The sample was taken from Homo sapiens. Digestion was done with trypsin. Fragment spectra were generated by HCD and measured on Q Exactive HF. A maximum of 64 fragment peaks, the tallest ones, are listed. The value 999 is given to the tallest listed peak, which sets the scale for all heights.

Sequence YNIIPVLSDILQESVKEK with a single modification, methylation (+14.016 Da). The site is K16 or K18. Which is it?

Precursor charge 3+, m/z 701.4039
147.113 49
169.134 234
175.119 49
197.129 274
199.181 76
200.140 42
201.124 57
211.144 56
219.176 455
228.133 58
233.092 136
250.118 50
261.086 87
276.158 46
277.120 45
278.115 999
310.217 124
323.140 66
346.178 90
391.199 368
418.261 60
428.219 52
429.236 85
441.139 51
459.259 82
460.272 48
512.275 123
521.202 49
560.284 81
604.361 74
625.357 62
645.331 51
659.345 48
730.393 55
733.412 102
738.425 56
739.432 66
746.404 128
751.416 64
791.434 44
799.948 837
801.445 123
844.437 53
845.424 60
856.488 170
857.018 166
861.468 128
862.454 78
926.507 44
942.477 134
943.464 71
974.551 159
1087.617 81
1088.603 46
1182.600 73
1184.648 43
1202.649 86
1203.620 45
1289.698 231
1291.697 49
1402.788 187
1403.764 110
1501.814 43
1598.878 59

The peptide is YNIIPVLSDILQESVK[+14.0157]EK, with the modification on K16. Ion evidence (y1 at 147.113 and y2 at 276.158) fits K16, not K18.

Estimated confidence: fairly confident
Peak annotations: y1 = 147.113; y2 = 276.158; y3 = 418.261; y5 = 604.361; y6 = 733.412; y7 = 861.468; y8 = 974.551; y9 = 1087.617; y10 = 1202.649; y11 = 1289.698; y12 = 1402.788; y13(2+) = 751.416; y14 = 1598.878; y14(2+) = 799.948; y15(2+) = 856.488; b2 = 278.115; b3 = 391.199; y3-NH3(2+) = 201.124; y7-NH3 = 844.437; y10-H2O = 1184.648; y14-NH3(2+) = 791.434; b2-NH3 = 261.086; a2 = 250.118; PV-CO internal = 169.134; PV internal = 197.129; NI-CO internal = 200.140; IP internal = 211.144; NI internal = 228.133; LSDI internal = 429.236; PVLSDI internal = 625.357